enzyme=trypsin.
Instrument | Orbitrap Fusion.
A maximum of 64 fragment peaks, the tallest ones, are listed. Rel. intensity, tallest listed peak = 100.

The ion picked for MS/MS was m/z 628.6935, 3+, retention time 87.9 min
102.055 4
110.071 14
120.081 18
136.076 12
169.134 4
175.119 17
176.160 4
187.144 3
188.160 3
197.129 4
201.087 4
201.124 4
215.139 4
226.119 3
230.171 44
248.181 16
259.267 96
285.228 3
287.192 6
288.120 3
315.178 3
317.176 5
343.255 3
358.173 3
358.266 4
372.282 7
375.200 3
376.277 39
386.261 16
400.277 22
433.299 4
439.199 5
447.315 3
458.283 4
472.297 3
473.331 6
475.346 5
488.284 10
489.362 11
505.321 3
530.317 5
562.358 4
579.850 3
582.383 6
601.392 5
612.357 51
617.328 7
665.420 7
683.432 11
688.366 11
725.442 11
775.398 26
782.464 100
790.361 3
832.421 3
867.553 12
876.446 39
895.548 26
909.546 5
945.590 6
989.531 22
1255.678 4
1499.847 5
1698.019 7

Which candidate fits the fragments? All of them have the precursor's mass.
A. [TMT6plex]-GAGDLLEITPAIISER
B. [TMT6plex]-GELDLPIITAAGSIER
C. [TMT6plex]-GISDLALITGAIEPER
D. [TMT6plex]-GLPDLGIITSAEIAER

Result: D, [TMT6plex]-GLPDLGIITSAEIAER. Per candidate, the matched b and y ions number 2 for A, 2 for B, 3 for C and 14 for D.

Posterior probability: 99%
Peak annotations:
| m/z | ion |
|---|---|
| 782.46 | b6 |
| 612.36 | b4 |
| 230.17 | intact tag |
| 876.45 | y8 |
| 895.55 | b7 |
| 775.40 | y7 |
| 400.28 | b2 |
| 989.53 | y9 |
| 175.12 | y1 |
| 867.55 | a7 |
| 725.44 | b5 |
| 688.37 | y6 |
| 488.28 | y4 |
| 372.28 | a2 |
| 617.33 | y5 |
| 287.19 | b1 |
| 197.13 | internal-IT-H2O |
| 201.09 | internal-AE |
| 215.14 | internal-IT |
| 102.06 | imm. E |
| 375.20 | y3 |
| 358.17 | y3-NH3 |
| 187.14 | internal-IT-CO |
| 288.12 | internal-SAE |